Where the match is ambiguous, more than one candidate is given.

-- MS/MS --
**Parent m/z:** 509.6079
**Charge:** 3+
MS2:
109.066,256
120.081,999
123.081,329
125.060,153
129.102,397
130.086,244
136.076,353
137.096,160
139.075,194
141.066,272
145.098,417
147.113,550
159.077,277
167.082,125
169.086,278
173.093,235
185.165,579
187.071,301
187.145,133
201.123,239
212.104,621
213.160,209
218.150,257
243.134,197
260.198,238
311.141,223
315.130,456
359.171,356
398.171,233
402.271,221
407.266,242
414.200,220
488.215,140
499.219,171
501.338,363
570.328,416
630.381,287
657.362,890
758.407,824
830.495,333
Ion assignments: y_1+ at 147.113, y_2+ at 260.198, y_3+ at 407.266, y_4+ at 570.328, y_5+ at 657.362, y_6+ at 758.407, b_2+ at 187.071, b_3+ at 315.130, b_4+ at 414.200, y_1-H2O+ at 129.102, y_1-NH3+ at 130.086, a_2+ at 159.077, internal-VL-CO at 185.165, internal-VL at 213.160, internal-LE at 243.134, internal-YF at 311.141, internal-SYF at 398.171, internal-TSYF at 499.219, immonium F at 120.081, immonium Y at 136.076
Suggested sequence: GEQVLEITSYFIK
Match confidence: confident, 99%
Elemental formula: C71H111N15O22
Calculated monoisotopic mass: 1525.8028 Da
Cleavages seen: 9 of 12
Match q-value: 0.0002
From protein: 5'-nucleotidase, C-terminal domain (SAMN05444388_104104, A0A1M5MA65)
Protein positions: 155-167
Species: Flavobacterium johnsoniae
Order not fixed by the main ion series: G1-E2, L5-I7

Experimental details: The sample material stems from Flavobacterium johnsoniae. Recorded for this sample: strain: CJ1827 (streptomycin-resistant derivative of ATCC 17061); material: cell lysate; medium: Casitone Yeast Extract (CYE); extract: anti-GFP co-immunoprecipitation after DSSO cross-linking. Digestion was done with trypsin. Measurements were performed with Q Exactive Plus as the instrument. Fragments with a clear isotope pattern were recalculated as singly charged ions.